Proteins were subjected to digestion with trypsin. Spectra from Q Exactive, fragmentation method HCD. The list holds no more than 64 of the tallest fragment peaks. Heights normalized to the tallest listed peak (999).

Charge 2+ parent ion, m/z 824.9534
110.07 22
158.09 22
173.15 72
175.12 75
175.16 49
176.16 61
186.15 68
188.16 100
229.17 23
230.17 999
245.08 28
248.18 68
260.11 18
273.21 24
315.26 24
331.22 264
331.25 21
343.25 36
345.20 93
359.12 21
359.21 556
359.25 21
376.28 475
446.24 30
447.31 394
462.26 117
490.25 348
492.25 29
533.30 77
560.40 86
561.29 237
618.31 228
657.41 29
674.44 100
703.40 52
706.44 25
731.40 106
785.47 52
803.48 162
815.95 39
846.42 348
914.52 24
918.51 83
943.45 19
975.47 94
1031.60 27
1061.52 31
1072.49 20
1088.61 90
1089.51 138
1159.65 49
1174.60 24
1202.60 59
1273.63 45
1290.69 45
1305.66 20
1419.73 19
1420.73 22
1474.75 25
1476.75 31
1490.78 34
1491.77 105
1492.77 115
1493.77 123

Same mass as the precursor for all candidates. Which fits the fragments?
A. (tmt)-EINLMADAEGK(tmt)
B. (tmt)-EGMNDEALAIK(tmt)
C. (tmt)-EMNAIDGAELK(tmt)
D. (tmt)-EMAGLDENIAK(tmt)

D
Matches (b and y ions) = 4 for A, 6 for B, 6 for C and 20 for D.

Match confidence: 0.99
Matched peaks: 376.28 y1; 447.31 y2; 560.40 y3; 674.44 y4; 803.48 y5; 918.51 y6; 1031.60 y7; 1088.61 y8; 1159.65 y9; 1290.69 y10; 359.21 b1; 490.25 b2; 561.29 b3; 618.31 b4; 731.40 b5; 846.42 b6; 975.47 b7; 1089.51 b8; 1202.60 b9; 1273.63 b10; 359.25 y1-NH3; 657.41 y4-NH3; 785.47 y5-H2O; 1072.49 b8-NH3; 331.22 a1; 462.26 a2; 533.30 a3; 703.40 a5; 1061.52 a8; 1174.60 a9; 815.95 precursor-H2O²⁺; 245.08 internal DE; 260.11 internal MAG; 359.12 internal DEN; 230.17 cleaved tag